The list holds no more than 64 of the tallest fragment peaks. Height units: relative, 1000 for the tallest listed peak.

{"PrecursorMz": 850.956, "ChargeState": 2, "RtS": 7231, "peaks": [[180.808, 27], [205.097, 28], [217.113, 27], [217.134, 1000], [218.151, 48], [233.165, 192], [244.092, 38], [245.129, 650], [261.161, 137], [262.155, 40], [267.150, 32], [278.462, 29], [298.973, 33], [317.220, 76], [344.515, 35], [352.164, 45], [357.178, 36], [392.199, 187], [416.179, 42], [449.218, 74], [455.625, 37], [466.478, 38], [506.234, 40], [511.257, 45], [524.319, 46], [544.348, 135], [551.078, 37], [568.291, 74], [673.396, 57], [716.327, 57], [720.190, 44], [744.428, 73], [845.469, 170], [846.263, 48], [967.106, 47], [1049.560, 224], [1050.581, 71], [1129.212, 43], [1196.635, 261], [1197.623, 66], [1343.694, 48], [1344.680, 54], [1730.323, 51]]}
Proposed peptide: LFPFFGFTAENIVAK (0.99)
Elemental formula: C85H121N17O20 | Intensity explained: 40% | Stretches of unproven order: L1-F2, G6-F7, N11-I12, A14-K15
Peak identities: 218.15 (y2), 233.17 (a2), 261.16 (b2), 317.22 (y3), 352.16 (FFG internal), 357.18 (ENI internal), 392.20 (FPF internal), 416.18 (TAEN internal), 449.22 (PFFG internal), 544.35 (y5), 673.40 (y6), 744.43 (y7), 845.47 (y8), 1049.56 (y10), 1196.64 (y11), 1343.69 (y12)

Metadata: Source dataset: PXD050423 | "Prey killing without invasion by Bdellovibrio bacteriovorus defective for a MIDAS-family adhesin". Proteomics of empty E. coli prey bdelloplasts left after predation by a Bdellovibrio bacteriovorus mutant lacking the MIDAS adhesin gene bd0875. The aim was to show that predator proteins secreted during failed invasion remain in the dead prey. A single enriched sample was analysed. Sample details: organism: Escherichia coli prey with Bdellovibrio bacteriovorus predator; strain: B. bacteriovorus HD100 Δbd0875 on E. coli S17-1; material: empty bdelloplasts enriched by Percoll gradient; genotype: predator deletion of bd0875 (MIDAS adhesin). Cleavage enzyme: trypsin. Note that the data were acquired on Q Exactive with HCD fragmentation.